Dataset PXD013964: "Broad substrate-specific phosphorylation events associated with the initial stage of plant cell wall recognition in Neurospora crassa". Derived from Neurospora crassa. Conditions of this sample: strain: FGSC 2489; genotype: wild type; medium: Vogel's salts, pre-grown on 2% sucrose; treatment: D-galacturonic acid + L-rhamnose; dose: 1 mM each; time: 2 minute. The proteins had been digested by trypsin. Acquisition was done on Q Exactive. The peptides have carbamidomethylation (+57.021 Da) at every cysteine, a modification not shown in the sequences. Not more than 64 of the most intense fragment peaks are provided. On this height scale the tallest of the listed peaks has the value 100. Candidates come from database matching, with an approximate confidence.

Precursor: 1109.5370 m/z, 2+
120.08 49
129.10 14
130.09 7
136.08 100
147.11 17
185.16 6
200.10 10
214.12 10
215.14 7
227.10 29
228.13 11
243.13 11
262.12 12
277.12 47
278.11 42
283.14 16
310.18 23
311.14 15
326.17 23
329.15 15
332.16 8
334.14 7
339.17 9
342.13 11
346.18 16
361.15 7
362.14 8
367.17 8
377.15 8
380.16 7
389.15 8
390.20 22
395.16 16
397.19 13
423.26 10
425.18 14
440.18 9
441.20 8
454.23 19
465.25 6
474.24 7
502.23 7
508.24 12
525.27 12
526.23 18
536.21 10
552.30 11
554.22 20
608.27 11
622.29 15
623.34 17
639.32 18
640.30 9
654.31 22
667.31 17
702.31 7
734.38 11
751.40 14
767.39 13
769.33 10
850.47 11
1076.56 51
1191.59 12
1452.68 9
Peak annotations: y1 +K 147.11, y2 +Y 310.18, y3 +I 423.26, y4 +E 552.30, y5 +A 623.34, y6 +Q 751.40, y7 +V 850.47, y9 +PE 1076.56, y10 +D 1191.59, b3 +GGY 278.11, b4 +F 425.18, b5 +E 554.22, b6 +L 667.31, y1-H2O 129.10, y1-NH3 130.09, y6-NH3 734.38, b5-H2O 536.21, a4 397.19, a5 526.23, a6 639.32, internal-QA 200.10, internal-VN 214.12, internal-EL-CO 215.14, internal-PE 227.10, internal-VQ 228.13, internal-EL 243.13, internal-NF 262.12, internal-FE 277.12, internal-YF-CO 283.14, internal-YF 311.14, internal-PEV 326.17, internal-QAE 329.15, internal-DPE 342.13, internal-NFD 377.15, internal-FEL 390.20, internal-DPEV 441.20, internal-PEVQ 454.23, internal-PEVQA 525.27, internal-PEVQAE 654.31, immonium F 120.08, immonium Y 136.08
ID: GGYFELVNFDPEVQAEIYK
Assignment confidence: high, 99%
Calculated monoisotopic mass: 2217.0630 Da; Intensity explained: 79%; Bond coverage: 13 of 18; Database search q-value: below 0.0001; Measured neutral mass: 2217.059 Da; Order not fixed by the main ion series: G1-Y3, V7-F9, P11-E12